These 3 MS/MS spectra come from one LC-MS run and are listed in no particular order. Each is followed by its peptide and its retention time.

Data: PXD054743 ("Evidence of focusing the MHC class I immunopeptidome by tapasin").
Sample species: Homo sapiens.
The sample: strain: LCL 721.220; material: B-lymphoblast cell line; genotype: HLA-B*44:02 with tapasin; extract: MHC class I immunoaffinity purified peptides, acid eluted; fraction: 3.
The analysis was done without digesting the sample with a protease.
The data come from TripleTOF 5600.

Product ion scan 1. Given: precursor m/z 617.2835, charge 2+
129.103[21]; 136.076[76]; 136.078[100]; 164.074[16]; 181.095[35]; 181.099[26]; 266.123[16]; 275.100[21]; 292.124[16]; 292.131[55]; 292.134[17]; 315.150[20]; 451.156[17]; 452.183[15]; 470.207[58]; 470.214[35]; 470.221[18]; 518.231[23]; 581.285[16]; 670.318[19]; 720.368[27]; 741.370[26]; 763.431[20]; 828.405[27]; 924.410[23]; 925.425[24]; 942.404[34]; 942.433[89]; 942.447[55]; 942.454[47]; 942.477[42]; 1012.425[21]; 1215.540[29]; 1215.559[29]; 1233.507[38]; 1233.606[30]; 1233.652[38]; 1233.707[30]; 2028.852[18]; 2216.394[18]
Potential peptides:
1) YQNSASIHQW (confident, 99%)
Peak identities: [(136.076, "immonium Y"), (275.100, "b2-NH3"), (292.131, "b2"), (470.214, "y3"), (741.370, "y6"), (828.405, "y7"), (925.425, "y8-NH3"), (942.447, "y8")]
RT: 33.8 min

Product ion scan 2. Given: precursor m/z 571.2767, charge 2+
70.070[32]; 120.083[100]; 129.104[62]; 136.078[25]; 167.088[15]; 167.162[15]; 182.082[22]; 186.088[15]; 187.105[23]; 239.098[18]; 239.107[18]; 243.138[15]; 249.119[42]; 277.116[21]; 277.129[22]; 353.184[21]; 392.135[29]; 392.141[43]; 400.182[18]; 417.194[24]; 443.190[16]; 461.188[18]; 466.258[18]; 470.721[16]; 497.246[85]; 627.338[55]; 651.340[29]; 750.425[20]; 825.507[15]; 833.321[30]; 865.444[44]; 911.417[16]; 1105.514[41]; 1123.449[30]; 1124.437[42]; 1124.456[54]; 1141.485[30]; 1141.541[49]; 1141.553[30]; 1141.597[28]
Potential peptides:
1) FEDVANKVGY (confident, 99%)
Peak identities: [(120.083, "immonium F"), (136.078, "immonium Y"), (182.082, "y1"), (239.107, "y2"), (249.119, "a2"), (277.116, "b2"), (392.141, "b3"), (400.182, "internal DVAN"), (466.258, "y4"), (651.340, "y6"), (750.425, "y7"), (865.444, "y8"), (1141.553, "parent")]
RT: 36.3 min

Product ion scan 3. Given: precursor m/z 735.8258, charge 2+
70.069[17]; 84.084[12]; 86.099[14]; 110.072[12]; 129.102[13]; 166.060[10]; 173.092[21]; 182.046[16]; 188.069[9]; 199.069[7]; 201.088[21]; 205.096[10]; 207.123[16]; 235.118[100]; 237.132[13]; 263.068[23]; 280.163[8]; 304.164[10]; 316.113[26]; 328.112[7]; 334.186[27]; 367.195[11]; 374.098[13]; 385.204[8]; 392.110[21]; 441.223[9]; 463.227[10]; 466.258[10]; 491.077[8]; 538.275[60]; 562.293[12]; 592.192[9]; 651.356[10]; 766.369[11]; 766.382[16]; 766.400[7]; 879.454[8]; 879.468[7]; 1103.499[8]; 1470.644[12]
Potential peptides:
1) AEDM[Oxidation]EIDIPHVW (confident, 99%)
Peak identities: [(110.072, "immonium H"), (173.092, "a2"), (201.088, "b2"), (205.096, "y1"), (304.164, "y2"), (316.113, "b3"), (334.186, "internal PHV"), (374.098, "internal EDM[Oxidation]-H2O"), (392.110, "internal EDM[Oxidation]"), (441.223, "y3"), (463.227, "internal DIPH"), (538.275, "y4"), (592.192, "b5"), (651.356, "y5"), (766.382, "y6"), (879.468, "y7"), (1103.499, "b10-CH4SO"), (1470.644, "parent")]
RT: 55.0 min